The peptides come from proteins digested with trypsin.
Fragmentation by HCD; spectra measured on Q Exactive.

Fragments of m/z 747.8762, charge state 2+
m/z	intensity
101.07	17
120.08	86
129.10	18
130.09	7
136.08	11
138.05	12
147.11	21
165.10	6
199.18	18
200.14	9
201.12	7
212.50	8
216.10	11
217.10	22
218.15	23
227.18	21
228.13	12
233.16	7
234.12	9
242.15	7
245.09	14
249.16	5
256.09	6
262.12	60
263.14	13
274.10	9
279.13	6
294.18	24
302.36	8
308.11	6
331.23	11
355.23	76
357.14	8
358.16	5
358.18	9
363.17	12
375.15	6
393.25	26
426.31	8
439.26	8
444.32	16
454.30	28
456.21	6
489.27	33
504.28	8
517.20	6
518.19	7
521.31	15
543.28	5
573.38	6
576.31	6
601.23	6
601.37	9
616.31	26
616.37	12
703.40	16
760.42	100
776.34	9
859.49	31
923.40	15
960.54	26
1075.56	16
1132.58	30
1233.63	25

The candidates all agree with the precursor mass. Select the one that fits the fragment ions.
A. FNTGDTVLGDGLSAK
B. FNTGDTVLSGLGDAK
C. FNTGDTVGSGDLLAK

Answer: C
Matching b and y ions: 10 for A, 10 for B and 14 for C.

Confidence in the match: confident, 99%
Labelled peaks: y1 = 147.11; y2 = 218.15; y3 = 331.23; y4 = 444.32; y6 = 616.37; y7 = 703.40; y8 = 760.42; y9 = 859.49; y10 = 960.54; y11 = 1075.56; y12 = 1132.58; y13 = 1233.63; b2 = 262.12; b3 = 363.17; y1-H2O = 129.10; y1-NH3 = 130.09; y2-H2O = 200.14; y2-NH3 = 201.12; y4-H2O = 426.31; b2-NH3 = 245.09; b5-H2O = 517.20; b5-NH3 = 518.19; a2 = 234.12; internal LL-CO = 199.18; internal NT = 216.10; internal LL = 227.18; internal TGD-H2O = 256.09; internal TGD = 274.10; internal TGDT = 375.15; imm(F) = 120.08